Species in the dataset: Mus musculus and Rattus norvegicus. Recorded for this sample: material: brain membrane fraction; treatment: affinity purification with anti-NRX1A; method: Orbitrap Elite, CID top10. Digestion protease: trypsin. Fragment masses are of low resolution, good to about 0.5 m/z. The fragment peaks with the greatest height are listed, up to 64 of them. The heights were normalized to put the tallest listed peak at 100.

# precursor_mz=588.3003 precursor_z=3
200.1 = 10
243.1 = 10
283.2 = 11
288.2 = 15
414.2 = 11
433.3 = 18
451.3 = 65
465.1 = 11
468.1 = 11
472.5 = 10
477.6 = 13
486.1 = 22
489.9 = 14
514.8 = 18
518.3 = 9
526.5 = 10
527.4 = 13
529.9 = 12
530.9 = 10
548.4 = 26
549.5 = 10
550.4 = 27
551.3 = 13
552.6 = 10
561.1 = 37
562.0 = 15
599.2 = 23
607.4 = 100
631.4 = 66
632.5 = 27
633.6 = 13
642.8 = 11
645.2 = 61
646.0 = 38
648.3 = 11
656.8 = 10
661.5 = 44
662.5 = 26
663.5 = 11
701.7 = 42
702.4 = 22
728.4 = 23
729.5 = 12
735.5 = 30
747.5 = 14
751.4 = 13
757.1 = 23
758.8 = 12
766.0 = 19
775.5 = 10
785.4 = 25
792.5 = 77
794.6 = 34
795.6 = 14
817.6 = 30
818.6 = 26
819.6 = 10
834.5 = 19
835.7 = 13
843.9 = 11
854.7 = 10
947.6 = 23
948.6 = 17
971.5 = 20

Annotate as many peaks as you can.
288.2 = y2 | 451.3 = y3 | 550.4 = y4 | 607.4 = y5 | 735.5 = y6 | 792.5 = y7 | 489.9 = y8 2+ | 518.3 = y9 2+ | 243.1 = b2 | 728.4 = b6 | 785.4 = b7 | 971.5 = b8 | 514.8 = b9 2+ | 656.8 = b12 2+ | 433.3 = y3-H2O | 551.3 = y4 iso1 | 729.5 = b6 iso1

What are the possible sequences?
  NKNELEGWGQGVYIR (99%)

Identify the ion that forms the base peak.
m/z 607.4 = y5; the last 5 residues (GVYIR), charge 1+.

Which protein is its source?
Voltage-dependent L-type calcium channel subunit beta-1 (Cacnb1, P54283, Rattus norvegicus), residues 583 to 597 (other genes whose proteins hold it: 1).

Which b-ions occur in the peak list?
b2, b6, b7, b8, b9 and b12.